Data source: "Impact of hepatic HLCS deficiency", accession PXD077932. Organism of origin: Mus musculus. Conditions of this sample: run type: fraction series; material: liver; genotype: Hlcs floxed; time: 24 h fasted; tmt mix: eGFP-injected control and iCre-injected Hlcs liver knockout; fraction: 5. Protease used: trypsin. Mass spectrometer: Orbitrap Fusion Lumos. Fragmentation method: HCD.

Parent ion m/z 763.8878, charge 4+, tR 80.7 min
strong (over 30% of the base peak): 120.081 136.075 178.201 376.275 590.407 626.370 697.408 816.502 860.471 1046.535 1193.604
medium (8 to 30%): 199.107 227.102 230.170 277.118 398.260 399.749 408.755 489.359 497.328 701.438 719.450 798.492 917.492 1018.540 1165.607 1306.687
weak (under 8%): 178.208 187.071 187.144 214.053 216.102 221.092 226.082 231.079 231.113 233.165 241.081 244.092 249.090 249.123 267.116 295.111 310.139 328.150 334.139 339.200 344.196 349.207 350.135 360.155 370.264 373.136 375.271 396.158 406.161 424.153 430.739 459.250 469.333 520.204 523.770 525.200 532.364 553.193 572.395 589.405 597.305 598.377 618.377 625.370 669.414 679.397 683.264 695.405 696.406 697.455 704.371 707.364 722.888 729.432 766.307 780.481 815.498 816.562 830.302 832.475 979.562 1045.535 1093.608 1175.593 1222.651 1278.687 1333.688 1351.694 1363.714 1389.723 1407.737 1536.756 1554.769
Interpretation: (+229.16)-PAVEAYGEFLTM(+15.99)FEENYPETLK(+229.16)
Assignment confidence: confident
Monoisotopic mass: 3051.5193 Da | Mass error: +0.9 ppm | Backbone bonds with an ion: 20 of 21 | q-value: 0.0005 | From protein: SEC14-like protein 2 (Sec14l2, Q99J08) | Location: 166-187 | Measured neutral mass: 3051.522 Da | Residues whose order the peaks leave open: P1-A2
Annotated peaks: 1046.535 [b(8)], 816.502 [y(5)], 697.408 [b(5)], 376.275 [y(1)], 136.075 [immonium Y], 590.407 [y(3)], 626.370 [b(4)], 1193.604 [b(9)], 860.471 [b(6)], 120.081 [immonium F], 917.492 [b(7)], 719.450 [y(4)], 489.359 [y(2)], 230.170 [whole tag], 1306.687 [b(10)], 497.328 [b(3)], 227.102 [int PE], 199.107 [int PE-CO], 1018.540 [a(8)], 398.260 [b(2)], 408.755 [y(5)^2], 798.492 [y(5)-H2O], 1165.607 [a(9)], 701.438 [y(4)-H2O], 277.118 [int EF], 399.749 [y(5)-H2O^2], 249.090 [int TM(+15.99)], 832.475 [a(6)], 1389.723 [b(11)-H2O], 979.562 [y(6)], 1407.737 [b(11)], 328.150 [int PET], 187.071 [int GE], 267.116 [int M(+15.99)F-CO], 310.139 [int PET-H2O], 669.414 [a(5)], 249.123 [int EF-CO], 424.153 [int M(+15.99)FE], 396.158 [int TM(+15.99)F], 295.111 [int M(+15.99)F], 1093.608 [y(7)], 598.377 [a(4)], 406.161 [int FEE], 334.139 [int GEF], 226.082 [int EN-H2O], 370.264 [a(2)], 469.333 [a(3)], 525.200 [int TM(+15.99)FE], 520.204 [int FEEN], 1278.687 [a(10)], 1351.694 [y(9)], 679.397 [b(5)-H2O], 231.079 [int TM(+15.99)-H2O], 572.395 [y(3)-H2O], 221.092 [int YG], 350.135 [int YGE], 1222.651 [y(8)], 373.136 [int EEN], 1333.688 [y(9)-H2O], 553.193 [int M(+15.99)FEE], 1175.593 [b(9)-H2O], 1536.756 [b(12)-H2O], 1554.769 [b(12)], 244.092 [int EN]